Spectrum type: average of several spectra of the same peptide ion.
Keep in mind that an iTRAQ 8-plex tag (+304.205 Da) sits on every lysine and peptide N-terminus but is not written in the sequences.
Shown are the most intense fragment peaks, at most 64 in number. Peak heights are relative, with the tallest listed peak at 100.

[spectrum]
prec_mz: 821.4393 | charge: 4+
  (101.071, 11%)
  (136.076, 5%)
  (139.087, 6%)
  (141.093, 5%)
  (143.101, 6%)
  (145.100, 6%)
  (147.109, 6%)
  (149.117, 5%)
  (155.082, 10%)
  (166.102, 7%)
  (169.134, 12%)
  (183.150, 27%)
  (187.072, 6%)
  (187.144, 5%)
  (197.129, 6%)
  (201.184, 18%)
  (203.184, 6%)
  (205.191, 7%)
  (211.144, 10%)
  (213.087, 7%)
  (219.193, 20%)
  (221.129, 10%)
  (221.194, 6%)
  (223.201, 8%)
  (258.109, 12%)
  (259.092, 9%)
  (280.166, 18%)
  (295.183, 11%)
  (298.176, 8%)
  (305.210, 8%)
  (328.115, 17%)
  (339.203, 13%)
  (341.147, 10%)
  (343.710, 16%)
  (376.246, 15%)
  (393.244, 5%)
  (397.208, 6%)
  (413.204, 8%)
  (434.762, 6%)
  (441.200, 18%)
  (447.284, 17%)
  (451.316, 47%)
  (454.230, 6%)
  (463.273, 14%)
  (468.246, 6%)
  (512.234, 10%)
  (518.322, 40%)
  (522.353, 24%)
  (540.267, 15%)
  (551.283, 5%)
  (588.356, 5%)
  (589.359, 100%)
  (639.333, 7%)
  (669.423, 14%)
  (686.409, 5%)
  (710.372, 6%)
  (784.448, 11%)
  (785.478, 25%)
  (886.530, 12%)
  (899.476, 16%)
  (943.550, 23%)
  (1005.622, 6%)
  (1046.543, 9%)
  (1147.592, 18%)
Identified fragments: y1 = 451.316 | y2 = 522.353 | y3 = 669.423 | y4 = 784.448 | y5 = 899.476 | y6 = 1046.543 | y7 = 1147.592 | b1 = 376.246 | b2 = 447.284 | b3 = 518.322 | b4 = 589.359 | b5 = 686.409 | b6 = 785.478 | b7 = 886.530 | b8 = 943.550 | internal-GP = 155.082 | internal-PV-28 = 169.134 | internal-PL-28 = 183.150 | internal-AD = 187.072 | internal-PV = 197.129 | internal-PL = 211.144 | internal-DP = 213.087 | internal-QE = 258.109 | internal-PVT-18 = 280.166 | internal-PVT = 298.176 | internal-DDP = 328.115 | internal-PIQ = 339.203 | internal-PLAD = 397.208 | internal-DDPI = 441.200 | internal-DPIQ = 454.230 | internal-PIQE = 468.246 | internal-PLADD = 512.234 | imm. Q = 101.071 | cleaved tag = 305.210
Rank 1: AAAAPVTGPLADDPIQETITFDDFAK
Reliability: 0.99
Mods: only the fixed ones | Theoretical neutral mass: 3281.7281 Da | Share of listed intensity explained: 70% | Cleavages seen: 15 of 25 | Protein: Methionine--tRNA ligase (metG, P00959) | Residues: 553-578 | Organism: Escherichia coli | Stretches of unproven order: P9-I19

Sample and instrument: Taxon: Escherichia coli. These are HCD spectra.